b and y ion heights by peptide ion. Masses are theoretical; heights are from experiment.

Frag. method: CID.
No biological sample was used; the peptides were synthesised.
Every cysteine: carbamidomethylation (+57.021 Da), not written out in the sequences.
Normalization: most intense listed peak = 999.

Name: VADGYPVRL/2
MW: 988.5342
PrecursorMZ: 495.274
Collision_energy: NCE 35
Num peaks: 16
171.113 110 b2+
286.140 90 b3+
288.203 50 y2+
343.161 50 b4+
387.271 20 y3+
410.222 40 y7++
429.727 190 b8++
445.740 20 y8++
484.324 999 y4+
506.225 280 b5+
647.388 110 y5+
702.346 20 b7+
704.409 120 y6+
819.436 420 y7+
858.447 20 b8+
890.473 50 y8+

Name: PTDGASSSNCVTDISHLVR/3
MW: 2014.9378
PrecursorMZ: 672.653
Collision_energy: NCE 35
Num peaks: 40
199.108 30 b2+
262.669 30 y4++
274.187 50 y2+
306.185 30 y5++
314.135 110 b3+
362.727 100 y6++
371.156 60 b4+
387.271 110 y3+
420.240 30 y7++
442.193 100 b5+
470.764 110 y8++
520.298 50 y9++
524.330 220 y4+
529.225 70 b6+
600.314 70 y10++
611.362 400 y5+
616.257 110 b7+
657.335 200 y11++
700.851 90 y12++
703.289 80 b8+
724.446 200 y6+
744.367 270 y13++
787.883 659 y14++
815.344 70 b16++
817.332 120 b9+
823.402 180 y15++
839.473 190 y7+
851.912 240 y16++
871.886 90 b17++
909.426 999 y17++
921.420 60 b18++
940.521 430 y8+
959.950 230 y18++
977.363 80 b10+
1039.589 80 y9+
1076.431 50 b11+
1177.479 10 b12+
1199.620 50 y10+
1292.506 40 b13+
1400.695 10 y12+

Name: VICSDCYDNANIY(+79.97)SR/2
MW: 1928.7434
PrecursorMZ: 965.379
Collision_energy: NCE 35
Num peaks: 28
373.190 60 b3+
460.222 30 b4+
505.181 999 y3+
575.249 80 b5+
618.265 270 y4+
678.258 10 y10++
732.308 529 y5+
735.280 90 b6+
735.771 20 y11++
779.287 20 y12++
803.345 280 y6+
859.303 779 y13++
898.343 200 b7+
915.845 280 y14++
917.388 350 y7+
1013.370 180 b8+
1032.415 450 y8+
1127.413 110 b9+
1195.478 230 y9+
1198.450 270 b10+
1312.493 160 b11+
1355.509 190 y10+
1425.577 669 b12+
1470.536 110 y11+
1557.568 230 y12+
1668.607 110 b13+
1717.598 40 y13+
1755.639 20 b14+

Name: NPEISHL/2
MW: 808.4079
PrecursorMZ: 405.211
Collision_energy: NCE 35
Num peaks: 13
132.102 40 y1+
212.103 90 b2+
269.161 40 y2+
339.664 250 b6++
341.146 90 b3+
348.190 999 y6++
356.193 180 y3+
454.230 40 b4+
469.277 160 y4+
541.262 70 b5+
598.320 150 y5+
678.321 50 b6+
695.372 30 y6+